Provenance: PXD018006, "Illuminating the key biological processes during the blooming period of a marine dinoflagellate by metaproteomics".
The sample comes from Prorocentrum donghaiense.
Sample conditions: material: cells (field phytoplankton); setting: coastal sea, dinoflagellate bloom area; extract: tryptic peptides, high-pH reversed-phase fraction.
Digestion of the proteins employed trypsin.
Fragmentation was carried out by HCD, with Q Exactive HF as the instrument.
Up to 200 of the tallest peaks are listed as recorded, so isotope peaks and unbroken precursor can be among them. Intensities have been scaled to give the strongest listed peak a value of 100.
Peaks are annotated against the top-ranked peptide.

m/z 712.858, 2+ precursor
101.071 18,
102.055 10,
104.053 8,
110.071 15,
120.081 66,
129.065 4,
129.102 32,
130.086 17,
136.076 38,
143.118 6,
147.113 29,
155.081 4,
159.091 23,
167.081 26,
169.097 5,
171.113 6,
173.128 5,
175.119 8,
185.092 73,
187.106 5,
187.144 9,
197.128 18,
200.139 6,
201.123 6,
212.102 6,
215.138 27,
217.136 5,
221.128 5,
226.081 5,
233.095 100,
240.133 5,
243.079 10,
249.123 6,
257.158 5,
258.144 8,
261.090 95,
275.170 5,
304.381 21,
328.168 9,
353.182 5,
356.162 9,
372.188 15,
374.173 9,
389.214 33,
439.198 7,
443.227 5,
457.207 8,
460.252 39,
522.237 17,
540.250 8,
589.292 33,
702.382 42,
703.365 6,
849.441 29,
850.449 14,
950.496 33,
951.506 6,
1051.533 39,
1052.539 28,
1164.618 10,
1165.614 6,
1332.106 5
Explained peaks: y1 147.113 | y2 275.170 | y3 389.214 | y4 460.252 | y5 589.292 | y6 702.382 | y7 849.441 | y8 950.496 | y9 1051.533 | y10 1164.618 | b2 261.090 | b3 374.173 | y1-H2O 129.102 | y1-NH3 130.086 | y2-H2O 257.158 | y2-NH3 258.144 | y3-NH3 372.188 | y4-NH3 443.227 | b2-H2O 243.079 | b3-H2O 356.162 | b4-H2O 457.207 | a1 102.055 | a2 233.095 | int IT-CO 187.144 | int IT-H2O 197.128 | int IT 215.138 | int TF-CO 221.128 | int TF 249.123 | immonium Q 101.071 | immonium M 104.053 | immonium F 120.081 | y7 13C 850.449 | y8 13C 951.506 | y9 13C 1052.539 | y10 13C 1165.614
Possible sequences: {"EMITTFLEANQK": "near certain, 99%"}
Formula: C62H101N15O21S; Calculated monoisotopic mass: 1423.7017 Da; Backbone bonds with an ion: 10 of 11; Observed mass: 1423.701 Da